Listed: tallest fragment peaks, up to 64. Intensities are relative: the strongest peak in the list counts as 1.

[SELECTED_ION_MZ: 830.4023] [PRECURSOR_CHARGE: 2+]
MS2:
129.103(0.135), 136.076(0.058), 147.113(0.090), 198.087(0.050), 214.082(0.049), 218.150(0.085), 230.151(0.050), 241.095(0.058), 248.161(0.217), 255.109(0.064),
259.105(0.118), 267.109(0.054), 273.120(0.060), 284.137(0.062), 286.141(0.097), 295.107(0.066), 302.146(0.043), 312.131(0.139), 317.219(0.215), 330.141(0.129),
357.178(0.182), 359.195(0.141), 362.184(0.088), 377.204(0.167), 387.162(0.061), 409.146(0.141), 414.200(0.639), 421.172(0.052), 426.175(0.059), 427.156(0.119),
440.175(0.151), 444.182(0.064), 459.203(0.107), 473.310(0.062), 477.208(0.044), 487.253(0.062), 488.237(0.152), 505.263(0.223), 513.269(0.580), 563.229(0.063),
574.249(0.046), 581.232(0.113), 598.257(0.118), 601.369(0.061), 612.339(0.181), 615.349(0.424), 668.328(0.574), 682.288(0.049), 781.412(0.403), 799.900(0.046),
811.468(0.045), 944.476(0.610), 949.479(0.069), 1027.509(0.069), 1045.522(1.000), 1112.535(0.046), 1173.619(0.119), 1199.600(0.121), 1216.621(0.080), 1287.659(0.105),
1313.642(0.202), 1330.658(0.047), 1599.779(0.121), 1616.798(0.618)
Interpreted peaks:
147.113	y1+ +K
248.161	y2+ +T
377.204	y3+ +E
505.263	y4+ +Q
668.328	y5+ +Y
781.412	y6+ +L
944.476	y7+ +Y
1045.522	y8+ +T
1216.621	y9+ +K[+43.0058]
1330.658	y10+ +N
259.105	b4+
330.141	b5+ +A
444.182	b6+ +N
129.103	y1-H2O+
230.151	y2-H2O+
359.195	y3-H2O+
487.253	y4-H2O+
488.237	y4-NH3+
1027.509	y8-H2O+
1199.600	y9-NH3+
1313.642	y10-NH3+
241.095	b4-H2O+
312.131	b5-H2O+
426.175	b6-H2O+
427.156	b6-NH3+
598.257	b7-NH3+
302.146	a5+
255.109	SAN-H2O internal
273.120	SAN internal
421.172	YQE internal
136.076	imm(Y)
Sequences that fit:
1. GGGSANK[+43.0058]TYLYQETK	90%
Modifications: carbamylation on K7
Error: +0.0 ppm
Intensity explained: 53%
Bond coverage: 11 of 14
Observed mass: 1658.790 Da
Residues whose order the peaks leave open: G1-S4

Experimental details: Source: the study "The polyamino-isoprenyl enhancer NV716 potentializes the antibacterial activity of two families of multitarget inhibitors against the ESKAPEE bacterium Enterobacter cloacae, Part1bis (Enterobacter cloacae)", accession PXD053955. The analysed material came from Enterobacter cloacae. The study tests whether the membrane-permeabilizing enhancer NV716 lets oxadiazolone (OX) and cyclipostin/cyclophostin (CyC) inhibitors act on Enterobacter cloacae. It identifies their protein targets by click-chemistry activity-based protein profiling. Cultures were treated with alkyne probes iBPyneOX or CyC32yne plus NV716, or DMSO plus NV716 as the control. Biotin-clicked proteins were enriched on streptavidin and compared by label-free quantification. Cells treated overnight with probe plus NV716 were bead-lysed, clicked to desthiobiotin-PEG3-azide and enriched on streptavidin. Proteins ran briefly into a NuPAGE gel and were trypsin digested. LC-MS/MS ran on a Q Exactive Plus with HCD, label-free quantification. Sample conditions: strain: ATCC 23355; material: cell lysate; extract: streptavidin enrichment of click-labelled proteins. Enzyme: trypsin. The instrument was Q Exactive Plus. Processing: isotope clusters collapsed and converted to charge 1; other peaks left as measured.